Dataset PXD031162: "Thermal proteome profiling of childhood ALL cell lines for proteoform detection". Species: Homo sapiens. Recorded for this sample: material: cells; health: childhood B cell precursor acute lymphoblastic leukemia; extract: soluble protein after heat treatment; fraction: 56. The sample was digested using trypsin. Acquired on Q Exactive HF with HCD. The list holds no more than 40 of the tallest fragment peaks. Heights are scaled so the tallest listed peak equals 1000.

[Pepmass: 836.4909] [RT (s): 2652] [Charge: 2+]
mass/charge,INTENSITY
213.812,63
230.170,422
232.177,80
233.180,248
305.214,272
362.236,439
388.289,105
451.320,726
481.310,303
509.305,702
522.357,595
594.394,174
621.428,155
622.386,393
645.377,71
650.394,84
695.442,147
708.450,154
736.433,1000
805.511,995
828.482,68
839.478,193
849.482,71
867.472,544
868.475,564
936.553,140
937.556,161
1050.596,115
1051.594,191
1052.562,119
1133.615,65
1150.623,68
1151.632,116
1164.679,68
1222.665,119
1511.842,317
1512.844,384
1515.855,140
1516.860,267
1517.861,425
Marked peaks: 451.320 = y1+ | 522.357 = y2+ | 621.428 = y3+ | 805.511 = y5+ | 936.553 = y6+ | 1050.596 = y7+ | 362.236 = b1+ | 509.305 = b2+ | 622.386 = b3+ | 736.433 = b4+ | 867.472 = b5+ | 1150.623 = b8+ | 481.310 = a2+ | 594.394 = a3+ | 839.478 = a5+ | 305.214 = cleaved tag | 868.475 = b5+ isotope | 937.556 = y6+ isotope
Top hit: [TMTpro]-GFINMPSVAK[TMTpro]
Estimated probability: 0.99
Alternative assignments: nothing close
PTMs: a TMTpro tag on the N-terminus and a TMTpro tag on K10 | Formula: C64[13C]14H128N14[15N]4O19S | Calculated monoisotopic mass: 1670.9675 Da | Intensity explained: 67% | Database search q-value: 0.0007 | Taxon: Homo sapiens